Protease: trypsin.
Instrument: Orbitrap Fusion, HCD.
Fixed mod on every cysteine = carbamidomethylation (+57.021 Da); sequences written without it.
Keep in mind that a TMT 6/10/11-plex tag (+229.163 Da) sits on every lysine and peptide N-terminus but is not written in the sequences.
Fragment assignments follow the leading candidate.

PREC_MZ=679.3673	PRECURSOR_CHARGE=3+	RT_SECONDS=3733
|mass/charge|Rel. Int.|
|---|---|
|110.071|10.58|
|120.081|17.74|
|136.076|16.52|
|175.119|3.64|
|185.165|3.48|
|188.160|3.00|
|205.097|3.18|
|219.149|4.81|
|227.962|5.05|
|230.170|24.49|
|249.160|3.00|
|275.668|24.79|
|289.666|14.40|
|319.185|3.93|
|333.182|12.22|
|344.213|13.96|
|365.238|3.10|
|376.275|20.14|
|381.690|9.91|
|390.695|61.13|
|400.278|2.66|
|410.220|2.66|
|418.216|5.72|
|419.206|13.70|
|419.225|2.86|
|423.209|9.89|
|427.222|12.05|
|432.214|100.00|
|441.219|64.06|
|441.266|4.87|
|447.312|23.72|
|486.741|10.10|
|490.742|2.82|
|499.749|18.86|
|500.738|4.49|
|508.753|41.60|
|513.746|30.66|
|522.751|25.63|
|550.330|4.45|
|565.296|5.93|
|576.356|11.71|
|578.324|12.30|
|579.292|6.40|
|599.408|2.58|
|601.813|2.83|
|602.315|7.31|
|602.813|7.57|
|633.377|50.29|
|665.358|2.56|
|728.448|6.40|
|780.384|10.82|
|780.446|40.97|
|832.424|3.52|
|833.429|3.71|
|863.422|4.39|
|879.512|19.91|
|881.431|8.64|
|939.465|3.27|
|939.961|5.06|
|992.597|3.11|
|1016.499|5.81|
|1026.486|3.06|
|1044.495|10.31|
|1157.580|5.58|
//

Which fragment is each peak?
376.275 is y(1)+; 447.312 is y(2)+; 576.356 is y(3)+; 633.377 is y(4)+; 780.446 is y(5)+; 879.512 is y(6)+; 992.597 is y(7)+; 344.213 is b(1)+; 441.266 is b(2)+; 578.324 is b(3)+; 289.666 is b(3)++; 665.358 is b(4)+; 333.182 is b(4)++; 780.384 is b(5)+; 390.695 is b(5)++; 881.431 is b(6)+; 441.219 is b(6)++; 1044.495 is b(7)+; 522.751 is b(7)++; 1157.580 is b(8)+; 579.292 is b(8)++; 381.690 is b(5)-H2O++; 863.422 is b(6)-H2O+; 432.214 is b(6)-H2O++; 1026.486 is b(7)-H2O+; 513.746 is b(7)-H2O++; 550.330 is a(3)+; 1016.499 is a(7)+; 205.097 is internal FG; 110.071 is immonium H; 120.081 is immonium F; 136.076 is immonium Y; 230.170 is intact tag

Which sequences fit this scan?
NPHSDTYIVFGEAK (confidence 0.99)

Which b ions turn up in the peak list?
b1, b2, b3, b4, b5, b6, b7 and b8.